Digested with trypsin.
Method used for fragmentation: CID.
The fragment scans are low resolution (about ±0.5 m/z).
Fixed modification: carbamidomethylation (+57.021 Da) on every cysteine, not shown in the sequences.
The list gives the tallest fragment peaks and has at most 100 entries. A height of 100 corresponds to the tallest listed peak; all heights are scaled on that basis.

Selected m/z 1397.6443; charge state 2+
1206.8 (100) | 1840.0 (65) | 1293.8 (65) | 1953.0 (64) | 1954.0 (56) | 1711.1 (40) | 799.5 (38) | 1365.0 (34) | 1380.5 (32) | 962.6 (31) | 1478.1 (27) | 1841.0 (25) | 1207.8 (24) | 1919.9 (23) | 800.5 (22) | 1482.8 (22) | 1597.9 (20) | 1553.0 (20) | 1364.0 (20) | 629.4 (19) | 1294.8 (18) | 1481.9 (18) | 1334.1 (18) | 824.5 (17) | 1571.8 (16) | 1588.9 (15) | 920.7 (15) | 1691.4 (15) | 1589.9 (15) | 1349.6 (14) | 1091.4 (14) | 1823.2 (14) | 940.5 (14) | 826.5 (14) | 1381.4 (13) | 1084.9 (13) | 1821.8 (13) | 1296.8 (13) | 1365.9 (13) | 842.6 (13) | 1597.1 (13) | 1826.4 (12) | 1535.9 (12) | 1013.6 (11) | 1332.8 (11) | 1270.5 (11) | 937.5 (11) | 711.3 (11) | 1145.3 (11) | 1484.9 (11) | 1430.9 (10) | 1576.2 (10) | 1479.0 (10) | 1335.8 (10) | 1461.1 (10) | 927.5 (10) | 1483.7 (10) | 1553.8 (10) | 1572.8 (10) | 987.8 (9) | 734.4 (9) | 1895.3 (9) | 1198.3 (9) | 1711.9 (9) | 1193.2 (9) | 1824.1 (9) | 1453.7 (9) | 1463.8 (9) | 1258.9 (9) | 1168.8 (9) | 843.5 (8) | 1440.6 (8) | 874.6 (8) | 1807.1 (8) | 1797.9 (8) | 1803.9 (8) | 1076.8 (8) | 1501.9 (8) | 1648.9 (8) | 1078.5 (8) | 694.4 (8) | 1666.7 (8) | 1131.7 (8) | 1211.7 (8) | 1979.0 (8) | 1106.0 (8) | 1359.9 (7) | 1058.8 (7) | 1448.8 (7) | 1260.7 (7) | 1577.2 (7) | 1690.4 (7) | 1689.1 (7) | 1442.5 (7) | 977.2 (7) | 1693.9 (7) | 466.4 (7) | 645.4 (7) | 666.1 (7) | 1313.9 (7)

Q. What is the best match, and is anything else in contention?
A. EELQDNIIENDSTSPFYGIYFGDK 99%

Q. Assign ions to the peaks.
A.
466.4  y4
629.4  y5
799.5  y7
962.6  y8
1206.8  y10
1293.8  y11
1481.9  y13
1597.1  y14
1711.1  y15
1840.0  y16
920.7  y16 2+
1953.0  y17
977.2  y17 2+
842.6  b7
1084.9  b9
1313.9  b11
1501.9  b13
1588.9  b14
1463.8  y13-H2O
1693.9  y15-NH3
711.3  b6-H2O
824.5  b7-H2O
937.5  b8-H2O
1296.8  b11-NH3
1484.9  b13-NH3
1571.8  b14-NH3
1979.0  b17-NH3
927.5  a8
800.5  y7 13C
843.5  b7 13C
1207.8  y10 13C
1294.8  y11 13C
1572.8  b14-NH3 13C
1589.9  b14 13C
1711.9  y15 13C
1841.0  y16 13C
1954.0  y17 13C

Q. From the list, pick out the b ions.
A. b7, b9, b11, b13 and b14.